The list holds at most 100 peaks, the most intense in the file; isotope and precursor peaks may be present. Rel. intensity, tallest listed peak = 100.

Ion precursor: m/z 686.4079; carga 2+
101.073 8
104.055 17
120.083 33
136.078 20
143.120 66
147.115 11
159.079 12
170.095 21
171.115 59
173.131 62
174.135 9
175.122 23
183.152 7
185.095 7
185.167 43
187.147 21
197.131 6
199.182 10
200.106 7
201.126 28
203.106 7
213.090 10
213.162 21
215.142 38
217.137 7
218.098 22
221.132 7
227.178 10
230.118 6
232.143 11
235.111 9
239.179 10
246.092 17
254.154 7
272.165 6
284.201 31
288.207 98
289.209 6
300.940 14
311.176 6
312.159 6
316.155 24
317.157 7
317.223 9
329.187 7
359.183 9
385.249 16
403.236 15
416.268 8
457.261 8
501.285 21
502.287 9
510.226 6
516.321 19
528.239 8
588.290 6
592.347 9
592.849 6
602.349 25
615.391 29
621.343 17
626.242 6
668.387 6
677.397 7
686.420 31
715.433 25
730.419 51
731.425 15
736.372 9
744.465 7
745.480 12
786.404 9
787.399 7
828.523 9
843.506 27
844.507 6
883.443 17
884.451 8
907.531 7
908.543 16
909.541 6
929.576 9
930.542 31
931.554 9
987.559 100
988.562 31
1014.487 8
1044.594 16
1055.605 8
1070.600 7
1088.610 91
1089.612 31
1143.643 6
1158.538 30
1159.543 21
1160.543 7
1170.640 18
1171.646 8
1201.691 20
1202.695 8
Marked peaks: y1 +R at 175.122 | y2 +I at 288.207 | y3 +D at 403.236 | y4 +L at 516.321 | y5 +V at 615.391 | y6 +D at 730.419 | y7 +I at 843.506 | y8 +S at 930.542 | y9 +G at 987.559 | y10 +T at 1088.610 | y11 +L at 1201.691 | b2 +GI at 171.115 | b3 +L at 284.201 | b4 +T at 385.249 | y8-NH3^2+ at 457.261 | y10-H2O at 1070.600 | y11-H2O^2+ at 592.347 | a2 at 143.120 | prec-H2O^2+ at 677.397 | int TG at 159.079 | int SI-CO at 173.131 | int VL-CO at 185.167 | int LT-CO at 187.147 | int LT-H2O at 197.131 | int IL-CO at 199.182 | int SI at 201.126 | int VL at 213.162 | int LT at 215.142 | int IL at 227.178 | int LTG-H2O at 254.154 | int LTG at 272.165 | int SID at 316.155 | int SI-CO 13C at 174.135 | y2 13C at 289.209 | int SID 13C at 317.157 | y11-H2O^2+ 13C at 592.849 | y6 13C at 731.425 | y7 13C at 844.507 | y9 13C at 988.562 | y10 13C at 1089.612 | y11 13C at 1202.695
Leading candidate: GILTGSIDVLDIR (confidence 0.99)
PTMs: none
Formula: C60H106N16O20
Theoretical neutral mass: 1370.7769 Da
Precursor error: +17.7 ppm
Cleavages seen: 11 of 12
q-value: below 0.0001
Neutral mass: 1370.801 Da
Order not shown by the fragments: G1-I2
Probable co-eluting peptide: ETVDTLIWAIGR, 2+, precursor 687.38. Ions: y2 at 232.143 | y4 at 416.268 | y5 at 602.349 | y6 at 715.433 | y7 at 828.523 | y8 at 929.576 | y9 at 1044.594

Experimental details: The sample: material: bacterial cells; medium: meat simulation medium; time: exponential growth phase. Protease: trypsin. MS instrument: Q Exactive HF-X | fragmentation: HCD.